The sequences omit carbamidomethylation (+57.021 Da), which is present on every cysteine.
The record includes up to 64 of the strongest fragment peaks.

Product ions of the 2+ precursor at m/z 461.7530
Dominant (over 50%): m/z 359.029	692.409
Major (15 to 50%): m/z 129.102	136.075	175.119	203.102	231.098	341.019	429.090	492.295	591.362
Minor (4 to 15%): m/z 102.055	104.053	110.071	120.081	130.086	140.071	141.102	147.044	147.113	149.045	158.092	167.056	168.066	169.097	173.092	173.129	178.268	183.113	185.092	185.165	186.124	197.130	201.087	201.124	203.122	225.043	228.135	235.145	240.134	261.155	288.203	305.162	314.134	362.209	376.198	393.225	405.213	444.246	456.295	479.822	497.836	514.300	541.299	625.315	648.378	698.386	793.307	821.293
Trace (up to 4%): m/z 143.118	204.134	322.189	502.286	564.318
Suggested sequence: TETVVAFR [very strong]
Modifications: none | Molecular formula: C41H67N11O13 | Calculated mass: 921.4920 Da | Precursor error: -0.6 ppm | Matched intensity: 32% | Protein match: DNA-dependent protein kinase catalytic subunit (Prkdc, P97313) | Residues: 3865-3872 | Taxon: Mus musculus | Measured neutral mass: 921.491 Da
Annotated peaks: E immonium 102.055; F immonium 120.081; y1-NH3 158.092; y1 175.119; a2 203.102; b2 231.098; y2-NH3 305.162; b3-H2O 314.134; y2 322.189; y3-NH3 376.198; y3 393.225; y4 492.295; y5 591.362; y6 692.409

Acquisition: The study covers Homo sapiens and Mus musculus. Recorded for this sample: material: testis lysate; treatment: anti-WSB2 pull-down. Proteins were subjected to digestion with trypsin. The instrument was Orbitrap Fusion Lumos. Fragments with a clear isotope pattern were recalculated as singly charged ions.